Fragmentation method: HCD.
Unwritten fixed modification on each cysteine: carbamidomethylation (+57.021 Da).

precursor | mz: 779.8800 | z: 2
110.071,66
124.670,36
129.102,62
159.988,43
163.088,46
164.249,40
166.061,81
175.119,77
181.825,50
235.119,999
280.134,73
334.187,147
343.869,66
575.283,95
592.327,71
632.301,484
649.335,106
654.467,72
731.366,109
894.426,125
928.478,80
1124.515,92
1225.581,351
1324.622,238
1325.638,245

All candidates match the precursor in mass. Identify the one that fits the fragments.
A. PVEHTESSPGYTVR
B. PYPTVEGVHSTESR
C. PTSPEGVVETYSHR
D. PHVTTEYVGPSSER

Option D, PHVTTEYVGPSSER. Matched b and y ions: 2 for A, 2 for B, 2 for C and 10 for D.

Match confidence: 0.99
Identified fragments:
y1: 175.119
y5: 575.283
y6: 632.301
y7: 731.366
y8: 894.426
y10: 1124.515
y11: 1225.581
y12: 1324.622
b2: 235.119
b3: 334.187
imm(H): 110.071